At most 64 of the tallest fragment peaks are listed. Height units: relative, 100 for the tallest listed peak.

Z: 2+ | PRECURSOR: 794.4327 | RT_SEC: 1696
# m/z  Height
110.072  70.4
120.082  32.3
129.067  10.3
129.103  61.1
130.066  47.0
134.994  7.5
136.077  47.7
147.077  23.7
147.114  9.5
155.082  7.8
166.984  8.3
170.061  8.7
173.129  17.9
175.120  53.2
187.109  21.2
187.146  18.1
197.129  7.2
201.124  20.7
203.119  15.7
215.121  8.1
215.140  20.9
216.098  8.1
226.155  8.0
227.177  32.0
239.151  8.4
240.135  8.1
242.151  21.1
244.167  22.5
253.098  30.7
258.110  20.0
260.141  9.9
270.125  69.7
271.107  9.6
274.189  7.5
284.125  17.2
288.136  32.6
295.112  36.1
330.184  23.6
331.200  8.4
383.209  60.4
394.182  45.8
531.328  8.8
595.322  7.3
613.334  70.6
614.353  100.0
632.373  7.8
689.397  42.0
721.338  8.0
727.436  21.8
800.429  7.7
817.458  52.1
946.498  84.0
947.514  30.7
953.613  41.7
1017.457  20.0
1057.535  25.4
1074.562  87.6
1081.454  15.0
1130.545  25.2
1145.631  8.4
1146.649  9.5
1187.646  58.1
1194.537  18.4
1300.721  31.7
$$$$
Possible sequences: {"WTLLQEQGTK(fo)TVR": "likely", "WTLLQEQGT(fo)KTVR": "unlikely"}
These differ only in where the modification sits.
Assigned peaks for the first candidate:
| m/z | ion |
|---|---|
| 175.12 | y1 |
| 274.19 | y2 |
| 531.33 | y4 |
| 632.37 | y5 |
| 689.40 | y6 |
| 817.46 | y7 |
| 946.50 | y8 |
| 1074.56 | y9 |
| 1187.65 | y10 |
| 1300.72 | y11 |
| 288.14 | b2 |
| 1057.54 | b9 |
| 800.43 | y7-NH3 |
| 270.13 | b2-H2O |
| 383.21 | b3-H2O |
| 260.14 | a2 |
| 173.13 | TV-CO internal |
| 187.15 | TL-CO internal |
| 197.13 | TL-H2O internal |
| 201.12 | TV internal |
| 215.14 | TL internal |
| 227.18 | LL internal |
| 242.15 | LQ internal |
| 258.11 | QE internal |

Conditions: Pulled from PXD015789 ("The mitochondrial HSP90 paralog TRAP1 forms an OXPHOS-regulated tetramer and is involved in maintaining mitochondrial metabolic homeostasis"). The sample originates from Homo sapiens. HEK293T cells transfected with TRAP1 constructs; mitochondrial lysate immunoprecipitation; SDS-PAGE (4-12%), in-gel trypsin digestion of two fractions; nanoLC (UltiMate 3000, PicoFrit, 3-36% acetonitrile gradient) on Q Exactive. The sample: strain: HEK293T; material: mitochondrial lysate pull-down; treatment: bait: TRAP1 wild type. The digest was prepared with trypsin. Tandem mass spectra were obtained on Q Exactive by means of HCD fragmentation.